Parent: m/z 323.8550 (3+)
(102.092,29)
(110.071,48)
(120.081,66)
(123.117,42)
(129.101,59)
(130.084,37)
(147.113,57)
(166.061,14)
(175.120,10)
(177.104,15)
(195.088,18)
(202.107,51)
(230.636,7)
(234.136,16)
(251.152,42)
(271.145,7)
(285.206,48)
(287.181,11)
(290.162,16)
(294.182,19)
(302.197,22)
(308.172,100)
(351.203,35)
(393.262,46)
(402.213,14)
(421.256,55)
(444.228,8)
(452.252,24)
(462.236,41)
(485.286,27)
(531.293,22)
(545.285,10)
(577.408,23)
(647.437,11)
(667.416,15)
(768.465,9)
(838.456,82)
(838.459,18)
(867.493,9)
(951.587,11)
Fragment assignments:
110.07  immonium H
120.08  immonium F
129.10  y(1)-H2O
130.08  y(1)-NH3
147.11  y(1)
195.09  int(HG)
251.15  b(2)
290.16  b(3)-H2O
294.18  y(2)
308.17  b(3)
351.20  y(3)
393.26  a(4)
421.26  b(4)
452.25  y(4)
531.29  y(5)-H2O
838.46  y(8)-H2O
Likeliest peptide: LHGLPTGFK
Certainty: confident
Modified residues: none | Chemical formula: C46H72N12O11 | Monoisotopic mass: 968.5444 Da | Precursor mass error: -1.2 ppm | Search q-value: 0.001 | Neutral mass: 968.543 Da | Order not fixed by the main ion series: L1-H2

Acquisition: Enzyme: trypsin.